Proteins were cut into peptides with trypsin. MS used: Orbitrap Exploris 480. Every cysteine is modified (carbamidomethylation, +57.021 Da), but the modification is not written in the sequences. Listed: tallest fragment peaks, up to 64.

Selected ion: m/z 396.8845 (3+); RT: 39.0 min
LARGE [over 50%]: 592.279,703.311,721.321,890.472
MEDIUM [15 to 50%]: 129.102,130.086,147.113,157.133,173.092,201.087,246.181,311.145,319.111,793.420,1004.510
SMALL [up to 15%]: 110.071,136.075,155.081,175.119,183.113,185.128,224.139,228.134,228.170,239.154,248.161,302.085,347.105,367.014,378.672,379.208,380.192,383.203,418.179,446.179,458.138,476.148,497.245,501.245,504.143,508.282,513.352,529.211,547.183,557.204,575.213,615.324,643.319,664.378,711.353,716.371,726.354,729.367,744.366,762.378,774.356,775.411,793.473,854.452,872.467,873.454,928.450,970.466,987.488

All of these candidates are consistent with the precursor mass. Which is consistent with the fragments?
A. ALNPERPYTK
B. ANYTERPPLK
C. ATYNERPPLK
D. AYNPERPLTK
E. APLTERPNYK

Answer: A

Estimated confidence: confident
Matched peaks: 129.102 [y1-18] | 130.086 [y1-17] | 136.075 [imm Y] | 147.113 [y1] | 157.133 [a2] | 185.128 [b2] | 248.161 [y2] | 383.203 [internal PER] | 497.245 [internal NPER] | 508.282 [y4] | 643.319 [internal PERPY] | 664.378 [y5] | 744.366 [internal PERPYT] | 775.411 [y6-18] | 793.420 [y6] | 872.467 [y7-18] | 873.454 [y7-17] | 890.472 [y7] | 987.488 [y8-17] | 1004.510 [y8]